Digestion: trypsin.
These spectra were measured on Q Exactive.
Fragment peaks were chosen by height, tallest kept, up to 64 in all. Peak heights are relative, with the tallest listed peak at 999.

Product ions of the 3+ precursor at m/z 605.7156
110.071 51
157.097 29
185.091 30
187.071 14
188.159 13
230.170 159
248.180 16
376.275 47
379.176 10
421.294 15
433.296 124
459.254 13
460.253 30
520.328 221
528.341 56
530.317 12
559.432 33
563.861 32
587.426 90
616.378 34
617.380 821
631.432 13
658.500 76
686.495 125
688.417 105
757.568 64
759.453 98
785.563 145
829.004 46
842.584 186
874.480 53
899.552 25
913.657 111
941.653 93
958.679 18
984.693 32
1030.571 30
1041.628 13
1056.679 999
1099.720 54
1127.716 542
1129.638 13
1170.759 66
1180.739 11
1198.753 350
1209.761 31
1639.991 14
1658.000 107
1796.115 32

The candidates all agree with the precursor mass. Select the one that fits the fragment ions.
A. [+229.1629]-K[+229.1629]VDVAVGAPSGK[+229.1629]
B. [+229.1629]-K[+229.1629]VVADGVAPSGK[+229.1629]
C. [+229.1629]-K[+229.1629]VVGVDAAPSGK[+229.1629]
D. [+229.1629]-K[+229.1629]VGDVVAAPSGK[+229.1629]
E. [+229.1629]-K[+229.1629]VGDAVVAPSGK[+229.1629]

Candidate C. Looking at matched b and y ions, we get 10 for A, 12 for B, 17 for C, 12 for D and 10 for E.

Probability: 99%
Peak annotations: b6 = 1056.679 | y4 = 617.380 | b7 = 1127.716 | b8 = 1198.753 | y3 = 520.328 | b4 = 842.584 | intact tag = 230.170 | b3 = 785.563 | b2 = 686.495 | y2 = 433.296 | a5 = 913.657 | y5 = 688.417 | y6 = 759.453 | b5 = 941.653 | b1 = 587.426 | a2 = 658.500 | a8 = 1170.759 | a3 = 757.568 | a7 = 1099.720 | y7 = 874.480 | y1 = 376.275 | a1 = 559.432 | int. PS = 185.091 | y9 = 1030.571 | int. VG = 157.097 | int. DA = 187.071 | y10 = 1129.638 | b8-H2O = 1180.739